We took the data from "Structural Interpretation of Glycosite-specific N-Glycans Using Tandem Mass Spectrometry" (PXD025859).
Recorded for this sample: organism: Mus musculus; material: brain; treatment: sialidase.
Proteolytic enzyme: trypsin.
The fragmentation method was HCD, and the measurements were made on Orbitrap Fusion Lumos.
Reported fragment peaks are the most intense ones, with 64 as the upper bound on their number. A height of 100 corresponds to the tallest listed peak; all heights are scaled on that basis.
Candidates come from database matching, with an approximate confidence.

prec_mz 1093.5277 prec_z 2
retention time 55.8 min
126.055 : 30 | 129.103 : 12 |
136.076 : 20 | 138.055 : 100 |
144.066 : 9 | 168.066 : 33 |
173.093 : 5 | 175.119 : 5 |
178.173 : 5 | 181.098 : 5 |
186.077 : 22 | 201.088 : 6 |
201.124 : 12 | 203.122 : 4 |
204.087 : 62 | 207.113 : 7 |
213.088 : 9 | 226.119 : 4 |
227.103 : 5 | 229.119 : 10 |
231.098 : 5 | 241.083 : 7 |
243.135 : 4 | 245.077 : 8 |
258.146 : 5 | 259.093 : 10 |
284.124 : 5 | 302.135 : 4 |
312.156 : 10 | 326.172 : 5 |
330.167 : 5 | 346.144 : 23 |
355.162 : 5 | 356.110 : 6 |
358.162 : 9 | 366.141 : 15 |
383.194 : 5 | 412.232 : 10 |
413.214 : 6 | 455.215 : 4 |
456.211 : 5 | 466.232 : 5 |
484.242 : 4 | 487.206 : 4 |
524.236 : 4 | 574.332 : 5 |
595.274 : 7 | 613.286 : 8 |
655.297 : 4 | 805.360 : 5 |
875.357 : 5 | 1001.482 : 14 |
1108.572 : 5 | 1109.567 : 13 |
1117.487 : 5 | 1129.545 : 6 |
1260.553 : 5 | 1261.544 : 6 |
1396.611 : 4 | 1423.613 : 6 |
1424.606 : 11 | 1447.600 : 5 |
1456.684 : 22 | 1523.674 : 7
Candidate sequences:
1) ETVETAVPTEGAPVEEAEAEK 90%
Calculated mass: 2185.0274 Da
Precursor error: +6.1 ppm
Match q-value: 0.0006
Precursor neutral mass: 2185.041 Da
Residues whose order the peaks leave open: E1-T2, E4-V7, P8-E10, G11-A12, P13-V14, E15-K21
Annotation: 805.360 (y7), 1001.482 (y9), 1129.545 (y11), 1456.684 (y14), 231.098 (b2), 330.167 (b3), 129.103 (y1-H2O), 258.146 (y2-H2O), 213.088 (b2-H2O), 312.156 (b3-H2O), 613.286 (b6-H2O)